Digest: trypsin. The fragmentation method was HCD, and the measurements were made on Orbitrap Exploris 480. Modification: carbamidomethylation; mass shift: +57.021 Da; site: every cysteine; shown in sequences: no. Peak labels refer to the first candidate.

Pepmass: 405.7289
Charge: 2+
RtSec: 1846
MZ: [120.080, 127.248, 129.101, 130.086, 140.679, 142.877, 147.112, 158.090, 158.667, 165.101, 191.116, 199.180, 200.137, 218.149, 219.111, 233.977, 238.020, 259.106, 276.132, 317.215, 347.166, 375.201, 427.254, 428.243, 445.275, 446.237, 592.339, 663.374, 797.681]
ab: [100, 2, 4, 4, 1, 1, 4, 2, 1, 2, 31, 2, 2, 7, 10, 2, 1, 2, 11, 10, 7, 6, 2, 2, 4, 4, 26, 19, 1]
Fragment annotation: y1 at 147.112, y2 at 218.149, y3 at 317.215, y4 at 445.275, y5 at 592.339, y6 at 663.374, b2 at 219.111, y1-18 at 129.101, y1-17 at 130.086, y2-18 at 200.137, y4-17 at 428.243, a2 at 191.116, int FQ at 276.132, int FQV at 375.201, int AFQV at 446.237, immonium F at 120.080
Rank 1: FAFQVAK
Reliability: 99%
Runners-up: nothing close
PTMs: none
Calculated mass: 809.4436 Da
Precursor mass error: -0.4 ppm
Share of listed intensity explained: 90%
Backbone bonds with an ion: 6 of 6
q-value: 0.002
Measured neutral mass: 809.443 Da